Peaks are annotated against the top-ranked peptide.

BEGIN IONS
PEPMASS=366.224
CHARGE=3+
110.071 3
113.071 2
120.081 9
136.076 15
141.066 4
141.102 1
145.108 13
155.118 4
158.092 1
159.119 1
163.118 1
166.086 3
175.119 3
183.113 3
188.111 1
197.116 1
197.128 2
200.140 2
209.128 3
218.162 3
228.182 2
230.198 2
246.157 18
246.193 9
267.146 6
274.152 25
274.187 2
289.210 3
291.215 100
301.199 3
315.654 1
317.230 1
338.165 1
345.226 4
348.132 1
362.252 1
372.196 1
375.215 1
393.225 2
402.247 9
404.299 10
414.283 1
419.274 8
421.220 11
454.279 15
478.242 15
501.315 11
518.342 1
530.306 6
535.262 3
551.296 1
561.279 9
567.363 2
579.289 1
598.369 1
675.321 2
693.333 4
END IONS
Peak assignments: {"y1": 291.215, "y2": 454.279, "y3": 567.363, "b1": 246.157, "b2": 345.226, "b3": 402.247, "b4": 530.306, "y1-NH3": 274.187, "a1": 218.162, "a2": 317.230, "immonium Y": 136.076, "tag ion": 145.108}
Peptide call: (itraq4)-TVGQLYK(itraq4) (confidence 98%)
Calculated monoisotopic mass: 1095.6532 Da
Share of listed intensity explained: 50%
Bond coverage: 6 of 6
Order taken from the database: none

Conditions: The origin of the sample is Mus musculus. The sample: material: sperm; itraq mix: Cmtm4 knockout and wild type. Digestion of the proteins employed trypsin. Measured on Q Exactive.